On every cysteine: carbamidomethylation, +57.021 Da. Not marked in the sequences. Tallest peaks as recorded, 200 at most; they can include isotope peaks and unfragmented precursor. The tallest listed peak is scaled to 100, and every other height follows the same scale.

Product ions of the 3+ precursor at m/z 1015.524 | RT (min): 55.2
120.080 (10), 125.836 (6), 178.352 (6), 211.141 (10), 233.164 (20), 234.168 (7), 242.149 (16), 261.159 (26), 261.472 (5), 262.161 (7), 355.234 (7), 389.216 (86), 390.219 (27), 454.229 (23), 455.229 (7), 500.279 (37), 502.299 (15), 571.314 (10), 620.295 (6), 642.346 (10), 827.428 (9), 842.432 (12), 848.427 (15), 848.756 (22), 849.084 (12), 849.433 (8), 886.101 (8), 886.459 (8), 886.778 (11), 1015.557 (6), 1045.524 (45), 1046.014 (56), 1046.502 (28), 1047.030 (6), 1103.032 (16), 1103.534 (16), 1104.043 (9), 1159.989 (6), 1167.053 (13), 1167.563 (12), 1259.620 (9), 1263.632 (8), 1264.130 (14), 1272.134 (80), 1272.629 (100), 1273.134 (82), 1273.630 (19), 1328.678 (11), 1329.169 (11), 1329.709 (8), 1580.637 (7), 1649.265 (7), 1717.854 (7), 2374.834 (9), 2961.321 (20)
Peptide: FLQLPIQDPYLTENLSSDKAEAAPGGAAK
Conf.: strong
Calculated mass: 3043.5502 Da | Explained intensity: 74% | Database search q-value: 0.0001 | From protein: SWI/SNF complex subunit SMARCC2 (swsn-1, H8ESF3)
Fragment matches:
- 500.279: y6
- 571.314: y7 +A
- 642.346: y8 +A
- 842.432: y10 +AE
- 1259.620: y14
- 1045.524: y21++
- 1103.032: y22++ +D
- 1167.053: y23++ +Q
- 1272.134: y25++ +PI
- 1328.678: y26++ +L
- 261.159: b2 +FL
- 389.216: b3 +Q
- 502.299: b4 +L
- 1263.632: y25-NH3++
- 1264.130: b23-H2O++
- 233.164: a2
- 211.141: int(LP)
- 242.149: int(LQ)
- 355.234: int(LQL)
- 454.229: int(PIQD)
- 120.080: immonium F
- 234.168: a2 M+1
- 262.161: b2 M+1
- 390.219: b3 M+1
- 455.229: int(PIQD) M+1
- 1103.534: y22++ M+1
- 1104.043: y22++ M+2
- 1167.563: y23++ M+1
- 1272.629: y25++ M+1
- 1273.134: y25++ M+2
- 1273.630: y25++ M+3
- 1329.169: y26++ M+1

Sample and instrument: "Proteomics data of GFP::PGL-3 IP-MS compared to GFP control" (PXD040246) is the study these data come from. The analysed material came from Caenorhabditis elegans. Conditions of this sample: material: embryos; treatment: heat stress (26 °C); extract: GFP-Trap immunoprecipitation. Protease for the digest: trypsin. Instrument: Orbitrap Exploris 480, HCD.